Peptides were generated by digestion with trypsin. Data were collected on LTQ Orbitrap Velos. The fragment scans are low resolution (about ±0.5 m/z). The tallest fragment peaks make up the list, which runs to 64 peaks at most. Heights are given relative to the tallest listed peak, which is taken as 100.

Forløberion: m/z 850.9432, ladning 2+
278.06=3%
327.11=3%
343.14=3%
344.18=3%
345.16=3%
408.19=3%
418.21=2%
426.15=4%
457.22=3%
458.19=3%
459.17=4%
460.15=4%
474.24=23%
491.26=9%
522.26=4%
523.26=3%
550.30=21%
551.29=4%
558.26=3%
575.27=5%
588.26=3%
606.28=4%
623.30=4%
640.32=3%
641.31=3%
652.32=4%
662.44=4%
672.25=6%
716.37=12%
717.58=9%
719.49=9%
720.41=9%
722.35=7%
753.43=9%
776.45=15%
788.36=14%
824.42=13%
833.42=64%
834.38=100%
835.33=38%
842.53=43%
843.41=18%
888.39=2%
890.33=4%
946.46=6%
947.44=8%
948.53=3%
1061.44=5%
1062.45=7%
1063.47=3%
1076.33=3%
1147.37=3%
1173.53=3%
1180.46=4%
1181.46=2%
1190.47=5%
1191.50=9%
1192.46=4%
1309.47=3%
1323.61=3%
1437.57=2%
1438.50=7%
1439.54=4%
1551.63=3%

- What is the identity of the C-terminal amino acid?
  Lysine, written K.

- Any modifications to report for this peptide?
  Yes. To report: a SILAC label on K4, a SILAC label on K7 and a SILAC label on K13.

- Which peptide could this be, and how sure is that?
  YSQK(+4)EDK(+4)YEEEIK(+4)
Conf.: 98%

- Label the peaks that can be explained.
  - y4, 522.26
- y7, 946.46
- y7++, 474.24
- y8, 1061.44
- y9, 1190.47
- b5, 640.32
- b11, 1437.57
- b11++, 719.49
- y9-NH3, 1173.53
- b5-NH3, 623.30

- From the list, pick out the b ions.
  b5 and b11.

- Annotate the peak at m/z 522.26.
  Ion y4 is the peak at m/z 522.26: the last 4 residues (EEIK), charge 1+.

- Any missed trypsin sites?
  No, none.